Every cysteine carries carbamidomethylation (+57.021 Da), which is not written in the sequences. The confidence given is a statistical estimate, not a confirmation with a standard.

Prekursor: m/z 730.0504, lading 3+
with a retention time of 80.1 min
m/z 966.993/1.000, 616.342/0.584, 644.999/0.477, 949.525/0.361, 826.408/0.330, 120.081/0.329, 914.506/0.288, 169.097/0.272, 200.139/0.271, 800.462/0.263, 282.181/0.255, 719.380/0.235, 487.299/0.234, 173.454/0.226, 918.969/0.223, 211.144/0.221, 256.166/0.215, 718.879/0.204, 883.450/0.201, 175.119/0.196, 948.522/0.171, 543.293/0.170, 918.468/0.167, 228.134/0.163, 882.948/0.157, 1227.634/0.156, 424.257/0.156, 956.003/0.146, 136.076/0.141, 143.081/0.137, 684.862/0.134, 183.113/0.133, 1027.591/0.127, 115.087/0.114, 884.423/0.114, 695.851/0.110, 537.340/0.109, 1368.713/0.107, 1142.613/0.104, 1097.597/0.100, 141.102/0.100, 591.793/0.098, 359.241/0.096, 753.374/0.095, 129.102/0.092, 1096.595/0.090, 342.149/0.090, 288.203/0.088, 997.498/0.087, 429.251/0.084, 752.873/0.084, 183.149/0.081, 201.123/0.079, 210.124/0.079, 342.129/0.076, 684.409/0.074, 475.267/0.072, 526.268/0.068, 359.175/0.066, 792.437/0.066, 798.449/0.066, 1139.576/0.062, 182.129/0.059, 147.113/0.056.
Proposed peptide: AALPAIFNPEDLNALEQALR, carrying a sodium ion in place of a proton (+21.982 Da) at an undetermined site (prob. 90%)
Fragment assignments: {"a_2": 115.087, "imm. F": 120.081, "internal PA-CO": 141.102, "b_2": 143.081, "internal PA": 169.097, "y_1": 175.119, "internal LP-CO": 183.149, "internal LN-CO": 200.139, "internal LP": 211.144, "internal LN": 228.134, "b_3": 256.166, "internal ALP": 282.181, "y_2": 288.203, "internal FNP": 359.175, "y_3": 359.241, "b_5": 424.257, "internal PAIF": 429.251, "y_4": 487.299, "b_6": 537.340, "internal PAIFN": 543.293, "y_5": 616.342, "y_17+++": 644.999, "b_7": 684.409, "y_12++": 695.851, "y_13++": 752.873, "y_13++ isotope": 753.374, "b_8": 798.449, "y_7": 800.462, "y_14++": 826.408, "y_15++": 882.948, "y_15++ isotope": 883.450, "y_8": 914.506, "y_16++": 918.468, "y_16++ isotope": 918.969, "y_17++": 966.993, "y_9": 1027.591, "y_10": 1142.613}

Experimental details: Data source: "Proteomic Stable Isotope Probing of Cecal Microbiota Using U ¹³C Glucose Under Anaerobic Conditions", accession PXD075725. Recorded for this sample: organism: mouse cecal microbiota; treatment: 100% U-13C glucose labelling; medium: deoxygenated M9 medium with 0.3 g/L sodium thioglycolate; setting: anaerobic incubation. Digestion of the proteins employed trypsin. Peptides were fragmented with HCD and the spectra were recorded on Orbitrap Fusion Lumos.